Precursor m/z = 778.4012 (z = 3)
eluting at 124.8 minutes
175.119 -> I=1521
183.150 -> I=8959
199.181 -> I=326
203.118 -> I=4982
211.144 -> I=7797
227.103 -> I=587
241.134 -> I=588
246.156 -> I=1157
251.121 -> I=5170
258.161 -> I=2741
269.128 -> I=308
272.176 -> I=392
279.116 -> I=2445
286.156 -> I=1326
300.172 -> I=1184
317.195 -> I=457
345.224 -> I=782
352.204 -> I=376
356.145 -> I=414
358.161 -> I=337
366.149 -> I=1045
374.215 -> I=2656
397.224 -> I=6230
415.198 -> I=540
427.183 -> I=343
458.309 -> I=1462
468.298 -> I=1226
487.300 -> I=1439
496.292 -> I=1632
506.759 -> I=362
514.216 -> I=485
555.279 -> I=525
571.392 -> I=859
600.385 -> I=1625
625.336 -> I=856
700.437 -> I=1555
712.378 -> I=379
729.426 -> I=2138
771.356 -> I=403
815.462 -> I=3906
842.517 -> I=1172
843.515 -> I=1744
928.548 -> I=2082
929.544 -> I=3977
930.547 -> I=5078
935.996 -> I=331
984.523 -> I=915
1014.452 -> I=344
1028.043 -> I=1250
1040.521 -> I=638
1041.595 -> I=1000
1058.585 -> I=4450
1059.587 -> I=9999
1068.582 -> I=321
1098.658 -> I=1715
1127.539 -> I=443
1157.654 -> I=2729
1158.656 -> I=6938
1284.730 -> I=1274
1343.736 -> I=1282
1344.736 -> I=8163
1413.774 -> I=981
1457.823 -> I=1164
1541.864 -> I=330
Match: FMSPEEAKEWGLIDEILVAR
Posterior probability: 0.99
Other possibilities: nothing close
PTMs: none; Mass error: +1.9 ppm; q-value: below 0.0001; Species: Paracoccus denitrificans
Peaks accounted for: y1 +R at 175.119 | y2 +A at 246.156 | y3 +V at 345.224 | y4 +L at 458.309 | y5 +I at 571.392 | y6 +E at 700.437 | y7 +D at 815.462 | y8 +I at 928.548 | y10 +GL at 1098.658 | y11 +W at 1284.730 | y12 +E at 1413.774 | y13 +K at 1541.864 | y16^2+ +EEA at 935.996 | y17^2+ +P at 984.523 | y18^2+ +S at 1028.043 | b2 +FM at 279.116 | b3 +S at 366.149 | a2 at 251.121 | PEE internal at 356.145 | IDE internal at 358.161 | PEEA internal at 427.183 | PEEAK internal at 555.279

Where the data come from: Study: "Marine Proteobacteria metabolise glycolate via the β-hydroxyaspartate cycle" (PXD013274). The sample was sourced from Paracoccus denitrificans PD1222. Conditions of this sample: strain: PD1222; material: cells; time: mid-exponential phase; extract: SDS lysate, tryptic peptides (SP3). The enzyme used for digestion was trypsin. Recorded on Q Exactive.